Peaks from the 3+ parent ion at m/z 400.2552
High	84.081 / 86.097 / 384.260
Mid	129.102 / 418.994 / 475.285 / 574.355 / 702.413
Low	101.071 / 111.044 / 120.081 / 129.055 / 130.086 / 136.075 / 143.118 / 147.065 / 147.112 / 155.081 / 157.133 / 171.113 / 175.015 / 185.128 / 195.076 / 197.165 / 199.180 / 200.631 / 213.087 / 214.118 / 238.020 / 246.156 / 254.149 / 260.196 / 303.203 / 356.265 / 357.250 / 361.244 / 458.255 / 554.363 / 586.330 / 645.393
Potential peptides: {"KAALIGAVNTIK": "very high"}
Precursor mass error: -0.6 ppm
Intensity explained: 70%
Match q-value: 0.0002
Organism: Flavobacterium johnsoniae
Neutral mass: 1197.744 Da
Fragment annotation:
  84.081 immonium K-NH3
  86.097 immonium L/I
  129.102 y1-H2O
  130.086 y1-NH3
  143.118 int IG-CO
  147.112 y1
  157.133 int AL-CO
  171.113 int IG
  185.128 int AL
  214.118 int VN
  254.149 b3-NH3
  260.196 y2
  356.265 a4
  361.244 y3
  384.260 b4
  458.255 y4-NH3
  475.285 y4
  554.363 b6
  574.355 y5
  645.393 y6
  702.413 y7

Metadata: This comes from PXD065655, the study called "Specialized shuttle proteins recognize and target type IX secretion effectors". The material is from Flavobacterium johnsoniae. The study asks which PorP/SprF-like shuttle proteins recognize Type B C-terminal domains (CTDs) of type IX secretion substrates in Flavobacterium johnsoniae. Strains producing sfGFP fused to various CTDs, or periplasmic sfGFP as a control, were cross-linked and anti-GFP pull-downs were analysed by label-free quantitative proteomics, with three biological replicates each injected three times. Sample details: strain: CJ1827 (streptomycin-resistant derivative of ATCC 17061); material: cell lysate; medium: Casitone Yeast Extract (CYE); extract: anti-GFP co-immunoprecipitation after DSSO cross-linking. Protein cleavage by trypsin. Instrument | Q Exactive Plus. Charge deconvolution was applied to those fragments whose charge was readable.